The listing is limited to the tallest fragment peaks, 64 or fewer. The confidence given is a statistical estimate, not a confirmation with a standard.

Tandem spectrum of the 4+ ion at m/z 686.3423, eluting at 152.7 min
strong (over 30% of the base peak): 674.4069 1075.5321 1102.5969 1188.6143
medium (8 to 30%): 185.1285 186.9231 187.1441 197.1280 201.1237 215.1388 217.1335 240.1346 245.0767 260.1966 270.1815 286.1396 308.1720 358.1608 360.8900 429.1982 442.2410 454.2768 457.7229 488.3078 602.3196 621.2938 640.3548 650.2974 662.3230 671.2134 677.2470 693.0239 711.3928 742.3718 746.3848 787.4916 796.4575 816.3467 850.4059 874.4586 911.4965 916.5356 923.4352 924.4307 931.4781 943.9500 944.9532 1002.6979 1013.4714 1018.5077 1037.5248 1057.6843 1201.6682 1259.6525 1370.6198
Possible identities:
* APTATHDGVYLDEIAIGSGYAWGHLK - 99%
Modifications: none | Elemental formula: C125H184N32O38 | Precursor mass error: -1.8 ppm | Matched intensity: 40% | Protein: Acyloxyacyl hydrolase (CT2270, Q8KA97) | Residues: 26-51 | Organism: Chlorobaculum tepidum | Termini: one end was not made by the enzyme
Peak labels:
- 1075.53: y10
- 1188.61: y11
- 711.39: y6
- 850.41: b9
- 1259.65: y12
- 621.29: b12++
- 1370.62: b13
- 358.16: internal-LDE
- 640.35: y5
- 1013.47: b10
- 1018.51: y9
- 260.20: y2
- 429.20: internal-DEIA
- 931.48: y8
- 454.28: y4
- 874.46: y7
- 308.17: internal-GHL

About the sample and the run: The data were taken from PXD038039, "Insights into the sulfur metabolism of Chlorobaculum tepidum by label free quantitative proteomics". Organism: Chlorobaculum tepidum TLS. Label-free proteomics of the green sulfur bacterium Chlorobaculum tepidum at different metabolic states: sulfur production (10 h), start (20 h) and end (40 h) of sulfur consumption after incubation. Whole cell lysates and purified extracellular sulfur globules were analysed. Conditions of this sample: material: whole cell lysate; time: 20 hours post incubation. The enzyme used for digestion was trypsin. The experiment used HCD for fragmentation.